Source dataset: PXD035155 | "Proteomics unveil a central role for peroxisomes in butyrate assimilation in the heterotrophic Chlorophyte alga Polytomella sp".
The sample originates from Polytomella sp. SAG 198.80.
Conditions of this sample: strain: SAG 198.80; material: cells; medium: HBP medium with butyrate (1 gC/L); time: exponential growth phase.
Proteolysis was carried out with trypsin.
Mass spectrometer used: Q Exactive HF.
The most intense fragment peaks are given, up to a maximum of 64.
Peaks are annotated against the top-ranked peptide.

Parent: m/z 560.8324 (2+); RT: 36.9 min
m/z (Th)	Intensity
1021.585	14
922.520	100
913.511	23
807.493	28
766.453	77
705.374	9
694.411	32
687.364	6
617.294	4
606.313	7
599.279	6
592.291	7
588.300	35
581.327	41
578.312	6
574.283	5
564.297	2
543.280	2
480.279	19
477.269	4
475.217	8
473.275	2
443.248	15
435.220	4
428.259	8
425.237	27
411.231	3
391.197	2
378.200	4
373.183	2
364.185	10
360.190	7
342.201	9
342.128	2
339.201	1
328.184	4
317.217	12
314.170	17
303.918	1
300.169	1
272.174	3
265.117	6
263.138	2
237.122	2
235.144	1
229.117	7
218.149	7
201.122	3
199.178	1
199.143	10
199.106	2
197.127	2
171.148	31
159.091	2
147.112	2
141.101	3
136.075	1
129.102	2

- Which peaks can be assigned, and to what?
  y(1) +K = 147.112 | y(2) +A = 218.149 | y(3) +V = 317.217 | y(4) +Y = 480.279 | y(5) +T = 581.327 | y(6) +I = 694.411 | y(7) +L = 807.493 | y(8) +D = 922.520 | y(9) +V = 1021.585 | b(2) +VV = 199.143 | b(3) +D = 314.170 | y(1)-H2O = 129.102 | y(2)-NH3 = 201.122 | y(5)-NH3 = 564.297 | a(2) = 171.148 | internal DL = 229.117 | internal YV-CO = 235.144 | internal TY-CO = 237.122 | internal YV = 263.138 | internal TY = 265.117 | internal VDL = 328.184 | internal DLI = 342.201 | internal ITY-H2O = 360.190 | internal TYV = 364.185 | internal ITY = 378.200 | internal TYVA = 435.220 | internal DLIT = 443.248 | internal ITYV = 477.269 | Imm-Y = 136.075

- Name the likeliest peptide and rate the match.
  VVDLITYVAK
Confidence in the match: 99%